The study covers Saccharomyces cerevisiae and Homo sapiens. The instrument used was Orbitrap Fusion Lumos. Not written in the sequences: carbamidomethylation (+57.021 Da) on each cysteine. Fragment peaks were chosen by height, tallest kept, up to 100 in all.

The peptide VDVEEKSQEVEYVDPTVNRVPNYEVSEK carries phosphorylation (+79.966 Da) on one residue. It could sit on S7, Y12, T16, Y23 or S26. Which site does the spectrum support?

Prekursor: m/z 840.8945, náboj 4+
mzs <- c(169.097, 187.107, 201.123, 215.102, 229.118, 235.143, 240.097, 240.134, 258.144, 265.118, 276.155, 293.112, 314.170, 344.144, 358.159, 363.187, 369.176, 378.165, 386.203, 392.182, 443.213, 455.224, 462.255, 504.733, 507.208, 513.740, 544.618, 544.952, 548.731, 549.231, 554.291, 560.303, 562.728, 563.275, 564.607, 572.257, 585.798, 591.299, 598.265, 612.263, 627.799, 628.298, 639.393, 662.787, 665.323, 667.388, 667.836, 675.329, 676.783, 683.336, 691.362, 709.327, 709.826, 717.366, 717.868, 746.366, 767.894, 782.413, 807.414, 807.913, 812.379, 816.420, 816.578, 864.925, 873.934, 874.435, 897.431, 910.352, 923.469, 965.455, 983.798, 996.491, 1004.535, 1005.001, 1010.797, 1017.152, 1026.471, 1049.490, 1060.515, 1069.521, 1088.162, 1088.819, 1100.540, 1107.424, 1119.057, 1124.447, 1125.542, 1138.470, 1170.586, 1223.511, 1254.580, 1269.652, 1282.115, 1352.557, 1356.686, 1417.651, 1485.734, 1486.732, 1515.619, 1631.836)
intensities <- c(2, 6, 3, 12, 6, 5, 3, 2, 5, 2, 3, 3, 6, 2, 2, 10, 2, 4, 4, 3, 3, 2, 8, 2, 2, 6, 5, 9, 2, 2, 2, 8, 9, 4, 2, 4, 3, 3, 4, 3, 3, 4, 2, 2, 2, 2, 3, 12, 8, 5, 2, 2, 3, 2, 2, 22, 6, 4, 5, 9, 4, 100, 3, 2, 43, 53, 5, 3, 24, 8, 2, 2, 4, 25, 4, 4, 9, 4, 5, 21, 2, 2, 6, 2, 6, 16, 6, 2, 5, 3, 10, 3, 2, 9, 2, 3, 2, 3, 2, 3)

S7 fits y19+++ at 746.366, y17++ at 1005.001 and y18++ at 1069.521; the alternative, Y12, fails to. It is S7, and not T16, that fits y19+++ at 746.366, y16++ at 923.469 and y17++ at 1005.001. A modification at S7 accounts for y19+++ at 746.366, y16++ at 923.469 and y17++ at 1005.001, whereas one at Y23 does not. site: S7 | peptide: VDVEEKS(+79.97)QEVEYVDPTVNRVPNYEVSEK.

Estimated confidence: 0.99
Assignments:
276.155: y2
363.187: y3
462.255: y4
591.299: y5
965.455: y8
667.836: y11++
717.366: y12++
767.894: y13++
1631.836: y14
816.420: y14++
544.618: y14+++
873.934: y15++
923.469: y16++
1005.001: y17++
1069.521: y18++
1119.057: y19++
746.366: y19+++
1049.490: y26+++
215.102: b2
314.170: b3
443.213: b4
572.257: b5
1124.447: b9
562.728: b9++
1223.511: b10
612.263: b10++
1352.557: b11
676.783: b11++
1515.619: b12
258.144: y2-H2O
807.414: y14-H2O++
807.913: y14-NH3++
996.491: y17-NH3++
1060.515: y18-H2O++
1282.115: y22-H3PO4++
897.431: b8-H3PO4
1026.471: b9-H3PO4
1107.424: b9-NH3
513.740: b9-H3PO4++
1125.542: b10-H3PO4
563.275: b10-H3PO4++
1254.580: b11-H3PO4
627.799: b11-H3PO4++
1417.651: b12-H3PO4
709.327: b12-H3PO4++
187.107: a2
201.123: internal-TV
229.118: internal-VE
265.118: internal-EY-CO
293.112: internal-EY
344.144: internal-DVE
358.159: internal-VEE
378.165: internal-YVD
392.182: internal-VEY
507.208: internal-EYVD
667.388: internal-PTVNRV
544.952: y14+++ M+1
628.298: b11-H3PO4++ M+1
709.826: b12-H3PO4++ M+1
717.868: y12++ M+1
874.435: y15++ M+1